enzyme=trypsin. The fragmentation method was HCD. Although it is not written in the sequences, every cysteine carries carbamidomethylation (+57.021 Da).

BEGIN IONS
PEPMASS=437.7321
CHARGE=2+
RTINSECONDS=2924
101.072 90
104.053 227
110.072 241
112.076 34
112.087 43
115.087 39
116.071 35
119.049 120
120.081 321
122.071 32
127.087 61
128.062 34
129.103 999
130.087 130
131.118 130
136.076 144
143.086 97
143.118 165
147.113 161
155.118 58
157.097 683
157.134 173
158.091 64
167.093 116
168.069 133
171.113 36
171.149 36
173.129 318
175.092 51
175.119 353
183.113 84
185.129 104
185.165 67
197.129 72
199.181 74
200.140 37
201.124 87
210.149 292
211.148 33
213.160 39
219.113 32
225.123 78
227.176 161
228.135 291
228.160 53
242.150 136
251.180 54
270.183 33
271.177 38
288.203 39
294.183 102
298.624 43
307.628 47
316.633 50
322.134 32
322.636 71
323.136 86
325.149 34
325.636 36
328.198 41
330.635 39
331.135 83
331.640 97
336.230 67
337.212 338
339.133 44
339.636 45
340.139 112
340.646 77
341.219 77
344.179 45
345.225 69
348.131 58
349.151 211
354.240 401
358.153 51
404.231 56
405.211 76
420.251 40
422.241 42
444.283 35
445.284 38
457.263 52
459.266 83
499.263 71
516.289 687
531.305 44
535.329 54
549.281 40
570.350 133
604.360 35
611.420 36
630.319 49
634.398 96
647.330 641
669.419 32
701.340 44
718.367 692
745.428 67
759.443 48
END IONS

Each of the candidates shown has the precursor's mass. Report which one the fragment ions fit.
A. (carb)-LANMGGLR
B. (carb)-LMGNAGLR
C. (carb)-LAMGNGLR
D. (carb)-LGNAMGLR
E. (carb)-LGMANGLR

The answer is C. Matching b and y ions: 7 for A, 5 for B, 9 for C, 5 for D and 6 for E.

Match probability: 99%
Matched peaks:
imm. M 104.053
imm. R-17 112.087
a1 129.103
int(GL-28) 143.118
b1 157.097
y1-17 158.091
int(GL) 171.113
y1 175.119
a2 200.140
b2 228.135
y2-17 271.177
y2 288.203
y3-17 328.198
y3 345.225
y4 459.266
y5-17 499.263
y5 516.289
y6 647.330
y7-17 701.340
y7 718.367